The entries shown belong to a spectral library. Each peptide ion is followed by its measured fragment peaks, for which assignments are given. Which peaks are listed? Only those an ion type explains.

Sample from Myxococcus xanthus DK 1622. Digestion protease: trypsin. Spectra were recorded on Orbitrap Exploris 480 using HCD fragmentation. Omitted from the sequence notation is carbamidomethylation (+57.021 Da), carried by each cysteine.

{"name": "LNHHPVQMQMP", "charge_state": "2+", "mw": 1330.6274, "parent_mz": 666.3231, "ms2": {"260.106": [11, "internal QM"],"365.193": [8, "b_3"],"388.164": [4, "internal QMQ"],"391.150": [3, "internal MQM"],"413.719": [29, "b_7(2+)"],"474.257": [13, "a_4"],"479.239": [26, "b_8(2+)"],"502.252": [30, "b_4"],"534.756": [10, "b_9-NH3(2+)"],"543.269": [100, "b_9(2+)"],"600.281": [4, "b_10-NH3(2+)"],"608.786": [15, "b_10(2+)"],"826.429": [17, "b_7"],"957.472": [21, "b_8"],"1085.529": [35, "b_9"],"1216.572": [11, "b_10"]}}
ID confidence: very high, 99%

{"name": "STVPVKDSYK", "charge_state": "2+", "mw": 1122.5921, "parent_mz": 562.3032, "ms2": {"270.145": [26, "b_3-H2O"],"288.152": [1, "b_3"],"397.211": [6, "y_3"],"409.729": [2, "y_7-H2O(2+)"],"418.730": [53, "y_7(2+)"],"459.263": [2, "y_8-H2O(2+)"],"468.263": [12, "y_8(2+)"],"512.237": [4, "y_4"],"553.293": [6, "parent-H2O(2+)"],"640.329": [10, "y_5"],"739.397": [7, "y_6"],"818.445": [4, "y_7-H2O"],"836.452": [100, "y_7"],"935.516": [8, "y_8"]}}
ID confidence: very high, 99%